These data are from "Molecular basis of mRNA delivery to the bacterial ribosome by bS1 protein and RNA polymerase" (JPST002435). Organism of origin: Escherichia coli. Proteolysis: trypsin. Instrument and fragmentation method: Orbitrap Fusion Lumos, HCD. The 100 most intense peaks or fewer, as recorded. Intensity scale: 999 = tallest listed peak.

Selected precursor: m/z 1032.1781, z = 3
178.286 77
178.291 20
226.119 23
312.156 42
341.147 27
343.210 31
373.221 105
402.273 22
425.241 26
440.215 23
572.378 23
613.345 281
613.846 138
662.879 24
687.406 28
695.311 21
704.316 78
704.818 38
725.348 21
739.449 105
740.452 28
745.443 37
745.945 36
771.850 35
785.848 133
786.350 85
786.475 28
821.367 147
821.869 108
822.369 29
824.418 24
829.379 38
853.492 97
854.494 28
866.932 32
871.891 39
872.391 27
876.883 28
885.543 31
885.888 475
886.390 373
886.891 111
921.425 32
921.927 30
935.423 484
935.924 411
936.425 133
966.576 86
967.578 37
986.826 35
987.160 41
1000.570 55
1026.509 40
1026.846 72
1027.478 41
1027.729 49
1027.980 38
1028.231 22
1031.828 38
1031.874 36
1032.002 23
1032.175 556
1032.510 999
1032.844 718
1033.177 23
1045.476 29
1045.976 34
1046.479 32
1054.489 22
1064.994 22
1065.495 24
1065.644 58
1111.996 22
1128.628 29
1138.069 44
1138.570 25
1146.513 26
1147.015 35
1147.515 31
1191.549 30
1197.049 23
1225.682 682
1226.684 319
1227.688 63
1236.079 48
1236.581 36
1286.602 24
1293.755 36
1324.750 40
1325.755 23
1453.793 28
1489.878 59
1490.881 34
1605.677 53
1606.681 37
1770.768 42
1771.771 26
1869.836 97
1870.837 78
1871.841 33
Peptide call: VDTIEDHIMHSEYAEVPQDVVDAVLAAK
Assignment confidence: 99%
Also possible: none
Chemical formula: C135H212N34O47S | Error: +5.2 ppm | Cleavages seen: 14 of 27 | Species: Escherichia coli | Observed mass: 3093.512 Da | Order not shown by the fragments: V1-M9, S11-E12, A23-V24, L25-K28
Ion assignments: internal-PQ at 226.119, internal-PQD at 341.147, y4+ at 402.273, internal-VPQD at 440.215, y6+ at 572.378, y12++ at 613.345, y12++ M+1 at 613.846, y13++ at 662.879, y7+ at 687.406, b12-H2O++ at 695.311, b12++ at 704.316, b12++ M+1 at 704.818, b13++ at 785.848, b13++ M+1 at 786.350, y8+ at 786.475, b14++ at 821.367, b14++ M+1 at 821.869, b14++ M+2 at 822.369, b15-H2O++ at 876.883, y9+ at 885.543, b15++ at 885.888, b15++ M+1 at 886.390, b15++ M+2 at 886.891, b16++ at 935.423, b16++ M+1 at 935.924, b16++ M+2 at 936.425, y10+ at 1000.570, prec-NH3+++ at 1026.509, prec-NH3+++ M+1 at 1026.846, prec+++ at 1032.175, prec+++ M+1 at 1032.510, prec+++ M+2 at 1032.844, prec+++ M+3 at 1033.177, b9+ at 1054.489, y11+ at 1128.628, b20-NH3++ at 1146.513, b20-NH3++ M+1 at 1147.015, b20-NH3++ M+2 at 1147.515, b10+ at 1191.549, y12+ at 1225.682, y12+ M+1 at 1226.684, y12+ M+2 at 1227.688, y13+ at 1324.750, y13+ M+1 at 1325.755, y14+ at 1453.793, b15+ at 1770.768, b15+ M+1 at 1771.771, b16+ at 1869.836, b16+ M+1 at 1870.837, b16+ M+2 at 1871.841